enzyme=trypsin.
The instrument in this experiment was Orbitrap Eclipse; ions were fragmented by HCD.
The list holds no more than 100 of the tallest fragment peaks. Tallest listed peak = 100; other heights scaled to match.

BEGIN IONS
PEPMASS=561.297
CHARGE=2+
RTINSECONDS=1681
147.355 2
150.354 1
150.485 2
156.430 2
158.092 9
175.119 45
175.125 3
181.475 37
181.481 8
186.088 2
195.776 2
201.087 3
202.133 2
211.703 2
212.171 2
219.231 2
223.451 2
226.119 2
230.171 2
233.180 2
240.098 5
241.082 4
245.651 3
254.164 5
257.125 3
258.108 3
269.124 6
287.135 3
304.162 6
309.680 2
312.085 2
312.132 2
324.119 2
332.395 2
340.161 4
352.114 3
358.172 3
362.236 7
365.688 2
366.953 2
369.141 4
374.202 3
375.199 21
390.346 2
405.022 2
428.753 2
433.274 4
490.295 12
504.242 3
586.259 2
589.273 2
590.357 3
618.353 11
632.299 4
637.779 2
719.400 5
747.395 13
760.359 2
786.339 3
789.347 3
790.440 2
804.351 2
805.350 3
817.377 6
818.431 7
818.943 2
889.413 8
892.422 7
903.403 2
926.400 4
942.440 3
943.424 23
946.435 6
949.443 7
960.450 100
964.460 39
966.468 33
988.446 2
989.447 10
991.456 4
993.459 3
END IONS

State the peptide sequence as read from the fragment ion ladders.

The precursor m/z of 561.297 at charge 2+ translates to a neutral mass of 1120.579 Da.

Reading from the C-terminal end, the y series starts at water plus a proton (19.018):
y1 175.119: +156.101 = R
y2 304.162: +129.043 = E
y3 375.199: +71.037 = A
y4 504.242: +129.043 = E
y5 632.299: +128.057 = Q
y6 760.359: +128.060 = Q
Last y ion to MH+: 361.23 = G with the terminal +304.21

In the b series, reading runs from the N-terminus and begins at a proton (1.007):
b1 362.236: +361.229 = G with the terminal +304.21
b2 490.295: +128.059 = Q
b3 618.353: +128.058 = Q
b4 747.395: +129.042 = E
b5 818.431: +71.036 = A
The whole peptide (MH+ - H2O) lies 285.15 above the last b ion, matching a gap that may be E + R, or V + W (this step gives no order)

The match is the peptide [TMTpro]-GQQEAER. Its calculated mass is 1120.580 Da.

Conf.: 0.99
Matched peaks: y1 = 175.119 | y3 = 375.199 | b4 = 747.395 | b2 = 490.295 | b3 = 618.353 | y1-NH3 = 158.092 | b5 = 818.431 | b1 = 362.236 | y2 = 304.162 | a4 = 719.400 | y5 = 632.299 | y3-NH3 = 358.172 | y4 = 504.242 | y2-NH3 = 287.135 | a3 = 590.357 | y6 = 760.359 | a5 = 790.440